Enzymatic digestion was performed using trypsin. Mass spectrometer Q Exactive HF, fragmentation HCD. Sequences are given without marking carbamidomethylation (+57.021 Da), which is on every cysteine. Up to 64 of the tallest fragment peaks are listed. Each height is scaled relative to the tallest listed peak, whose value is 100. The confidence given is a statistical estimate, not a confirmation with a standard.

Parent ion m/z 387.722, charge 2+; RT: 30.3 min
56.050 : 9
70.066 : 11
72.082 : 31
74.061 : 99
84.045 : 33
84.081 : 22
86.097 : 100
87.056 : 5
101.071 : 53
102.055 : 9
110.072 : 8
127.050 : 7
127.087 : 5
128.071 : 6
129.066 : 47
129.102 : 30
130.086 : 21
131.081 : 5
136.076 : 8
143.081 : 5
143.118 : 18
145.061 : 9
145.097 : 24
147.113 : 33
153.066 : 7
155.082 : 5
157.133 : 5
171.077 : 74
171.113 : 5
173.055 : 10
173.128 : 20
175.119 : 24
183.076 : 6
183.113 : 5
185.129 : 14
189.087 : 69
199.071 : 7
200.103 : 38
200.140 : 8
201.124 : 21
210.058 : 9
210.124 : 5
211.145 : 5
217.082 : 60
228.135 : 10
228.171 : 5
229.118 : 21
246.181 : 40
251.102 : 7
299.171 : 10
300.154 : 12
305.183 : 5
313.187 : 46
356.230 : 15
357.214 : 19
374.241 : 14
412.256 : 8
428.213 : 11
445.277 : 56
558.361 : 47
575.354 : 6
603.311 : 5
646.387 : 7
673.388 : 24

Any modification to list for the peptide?
Nope.

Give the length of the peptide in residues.
Residues: 7.

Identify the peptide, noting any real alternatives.
TDLAQVK 0.99

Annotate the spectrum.
86.10  imm(L/I)
74.06  a1
189.09  a2
217.08  b2
445.28  y4
101.07  imm(Q)
558.36  y5
313.19  internal LAQ
246.18  y2
200.10  internal AQ
147.11  y1
84.05  imm(Q-NH3)
72.08  imm(V)
129.10  y1-H2O
673.39  y6
84.08  imm(K-NH3)
130.09  y1-NH3
201.12  internal DL-CO
229.12  internal DL
357.21  y3-NH3
356.23  y3-H2O
374.24  y3
185.13  internal LA
300.15  internal DLA
428.21  internal DLAQ
299.17  internal AQV
228.14  internal QV
412.26  internal LAQV
200.14  internal QV-CO
199.07  b2-H2O
228.17  y2-H2O
157.13  internal LA-CO

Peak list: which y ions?
y1, y2, y3, y4, y5 and y6.

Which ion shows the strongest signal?
Assignment for m/z 86.097: imm(L/I), i.e. the immonium ion of leucine or isoleucine.